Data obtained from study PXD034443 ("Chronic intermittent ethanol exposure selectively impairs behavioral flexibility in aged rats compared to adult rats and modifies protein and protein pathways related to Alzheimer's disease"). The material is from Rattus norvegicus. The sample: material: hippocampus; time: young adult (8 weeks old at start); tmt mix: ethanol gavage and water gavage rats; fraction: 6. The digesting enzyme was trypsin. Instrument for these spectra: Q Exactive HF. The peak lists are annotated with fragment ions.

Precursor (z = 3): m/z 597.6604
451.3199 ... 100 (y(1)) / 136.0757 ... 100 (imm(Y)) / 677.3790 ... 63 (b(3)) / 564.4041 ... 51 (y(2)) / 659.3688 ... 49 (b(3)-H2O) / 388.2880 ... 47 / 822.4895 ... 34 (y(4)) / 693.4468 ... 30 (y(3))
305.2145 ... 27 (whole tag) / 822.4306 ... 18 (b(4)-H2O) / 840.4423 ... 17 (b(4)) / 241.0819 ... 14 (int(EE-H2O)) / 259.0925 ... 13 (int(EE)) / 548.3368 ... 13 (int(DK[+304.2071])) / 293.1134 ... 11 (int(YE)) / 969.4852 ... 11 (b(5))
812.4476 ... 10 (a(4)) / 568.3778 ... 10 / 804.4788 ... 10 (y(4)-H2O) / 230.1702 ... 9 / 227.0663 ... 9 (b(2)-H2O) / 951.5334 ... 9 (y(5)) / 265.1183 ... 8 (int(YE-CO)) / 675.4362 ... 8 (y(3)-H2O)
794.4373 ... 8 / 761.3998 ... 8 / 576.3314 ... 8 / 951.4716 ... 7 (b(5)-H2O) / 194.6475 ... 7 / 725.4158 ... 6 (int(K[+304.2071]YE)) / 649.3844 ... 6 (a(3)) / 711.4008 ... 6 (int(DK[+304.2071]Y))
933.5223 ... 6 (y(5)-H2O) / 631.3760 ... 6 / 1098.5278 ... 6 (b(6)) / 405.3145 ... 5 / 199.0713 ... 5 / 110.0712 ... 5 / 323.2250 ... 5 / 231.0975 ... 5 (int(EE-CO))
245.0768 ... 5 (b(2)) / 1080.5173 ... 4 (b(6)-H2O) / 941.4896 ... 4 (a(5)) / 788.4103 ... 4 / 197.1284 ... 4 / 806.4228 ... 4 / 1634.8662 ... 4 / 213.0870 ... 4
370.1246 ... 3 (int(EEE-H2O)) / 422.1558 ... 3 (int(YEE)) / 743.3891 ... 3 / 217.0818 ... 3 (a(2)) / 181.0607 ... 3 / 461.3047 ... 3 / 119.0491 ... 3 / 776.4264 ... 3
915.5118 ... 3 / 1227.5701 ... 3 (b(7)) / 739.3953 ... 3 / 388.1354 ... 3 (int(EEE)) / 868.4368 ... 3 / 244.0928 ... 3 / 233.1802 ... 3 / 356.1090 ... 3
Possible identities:
1. EDK[+304.2071]YEEEIK[+304.2071]	confident, 99%
Modified residues: a TMTpro tag on K3 and a TMTpro tag on K9 | Molecular formula: C67[13C]14H129N13[15N]4O27 | Calculated mass: 1789.9595 Da | Precursor error: -0.1 ppm | Intensity explained: 79% | Cleavages seen: 7 of 8 | Order taken from the database: E1-D2